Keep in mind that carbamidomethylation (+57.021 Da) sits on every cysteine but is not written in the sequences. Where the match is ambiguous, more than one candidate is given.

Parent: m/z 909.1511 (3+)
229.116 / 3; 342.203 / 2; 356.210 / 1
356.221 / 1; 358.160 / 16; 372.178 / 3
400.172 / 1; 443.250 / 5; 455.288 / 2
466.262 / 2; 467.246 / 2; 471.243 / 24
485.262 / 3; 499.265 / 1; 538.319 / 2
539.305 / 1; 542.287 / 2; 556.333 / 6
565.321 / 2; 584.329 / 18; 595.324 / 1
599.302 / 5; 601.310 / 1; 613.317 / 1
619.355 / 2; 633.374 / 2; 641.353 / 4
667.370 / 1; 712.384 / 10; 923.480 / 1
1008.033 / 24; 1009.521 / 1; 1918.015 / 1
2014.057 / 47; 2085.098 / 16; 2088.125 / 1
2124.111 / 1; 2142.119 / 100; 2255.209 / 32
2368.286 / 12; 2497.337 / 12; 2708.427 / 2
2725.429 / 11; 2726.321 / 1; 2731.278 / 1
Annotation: 229.12 (b(2)); 358.16 (b(3)); 372.18 (int(EEL)); 443.25 (a(4)); 471.24 (b(4)); 485.26 (int(EELI)); 556.33 (a(5)); 584.33 (b(5)); 633.37 (y(5)); 641.35 (b(6)); 712.38 (b(7)); 2014.06 (y(18)); 2085.10 (y(19)); 2124.11 (y(20)-H2O); 2142.12 (y(20)); 2255.21 (y(21)); 2368.29 (y(22)); 2497.34 (y(23)); 2725.43 (prec)
Proposed sequence: VEELIGAPVALLSTSPERDDTILMR [fairly high, 90%]
Elemental formula: C118H201N31O40S; Matched intensity: 84%; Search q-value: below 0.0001

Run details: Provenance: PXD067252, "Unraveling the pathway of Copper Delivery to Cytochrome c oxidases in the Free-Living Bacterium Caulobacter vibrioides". The sample derives from Caulobacter vibrioides NA1000. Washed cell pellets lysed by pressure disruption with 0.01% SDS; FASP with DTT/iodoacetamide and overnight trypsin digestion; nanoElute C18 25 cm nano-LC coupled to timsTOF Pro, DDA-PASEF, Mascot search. Proteins were subjected to digestion with trypsin. The data come from timsTOF Pro.